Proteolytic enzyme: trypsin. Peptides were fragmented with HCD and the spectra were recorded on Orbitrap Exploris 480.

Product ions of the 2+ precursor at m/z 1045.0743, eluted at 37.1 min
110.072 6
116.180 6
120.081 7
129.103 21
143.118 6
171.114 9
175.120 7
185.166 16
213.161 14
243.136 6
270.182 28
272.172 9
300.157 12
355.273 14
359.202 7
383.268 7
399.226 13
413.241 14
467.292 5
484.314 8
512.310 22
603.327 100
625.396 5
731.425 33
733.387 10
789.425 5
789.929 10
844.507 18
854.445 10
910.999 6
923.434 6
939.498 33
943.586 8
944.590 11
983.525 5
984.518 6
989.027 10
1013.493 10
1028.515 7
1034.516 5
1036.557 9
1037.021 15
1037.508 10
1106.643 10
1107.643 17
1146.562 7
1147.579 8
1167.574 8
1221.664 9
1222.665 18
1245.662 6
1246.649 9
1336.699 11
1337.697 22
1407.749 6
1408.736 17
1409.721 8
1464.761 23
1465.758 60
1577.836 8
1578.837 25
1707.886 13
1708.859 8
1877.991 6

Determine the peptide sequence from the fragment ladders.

The precursor appears at m/z 1045.0743 with charge 2+; its neutral mass is 2088.134 Da.

y series | from C-terminus | start H2O + H+ (19.018):
y1 175.120: +156.102 = R
y2 272.172: +97.052 = P
y3 359.202: +87.030 = S
y5 603.327: +244.125 = tentatively F + P, or L/I + M, order unknown
y6 731.425: +128.098 = K
y7 844.507: +113.082 = L/I
y8 943.586: +99.079 = V
y9 1106.643: +163.057 = Y
y10 1221.664: +115.021 = D
y11 1336.699: +115.035 = D
y12 1407.749: +71.050 = A
y13 1464.761: +57.012 = G
y14 1577.836: +113.075 = L/I
From the final y ion to the whole peptide (MH+): 511.31 = a gap that this step does not resolve

From the N-terminus, the b series, with one proton (1.007) as its origin:
b2 213.161: +212.154 = tentatively L/I + V, order unknown
b3 270.182: +57.021 = G
b4 383.268: +113.086 = L/I
b5 512.310: +129.042 = E
b6 625.396: +113.086 = L/I
b? 1146.562: +521.166 = a gap that this step does not resolve

The steps fix <212.154>GLELGADDYVLK<244.125>SPR, where a mass stands for residues that they leave open. Leu and Ile weigh the same, so both are written L.

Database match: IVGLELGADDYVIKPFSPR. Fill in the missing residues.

The gap of 212.154 is IV, calculated 212.152.
The gap of 244.125 is PF, calculated 244.121.
The peptide's calculated mass is 2088.126 Da.

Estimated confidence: 0.99
Matched peaks: 603.327 [y5] | 731.425 [y6] | 270.182 [b3] | 1464.761 [y13] | 512.310 [b5] | 844.507 [y7] | 185.166 [a2] | 213.161 [b2] | 413.241 [int. GLEL] | 355.273 [a4] | 399.226 [int. VGLE] | 300.157 [int. GLE] | 1336.699 [y11] | 789.929 [y14^2 isotope] | 1106.643 [y9] | 1221.664 [y10] | 272.172 [y2] | 1036.557 [parent-NH3^2] | 171.114 [int. GL] | 1577.836 [y14] | 943.586 [y8] | 484.314 [a5] | 175.120 [y1] | 383.268 [b4] | 1146.562 [b11] | 120.081 [immonium F] | 359.202 [y3] | 143.118 [int. GL-CO] | 1407.749 [y12] | 243.136 [int. LE] | 625.396 [b6] | 789.425 [y14^2]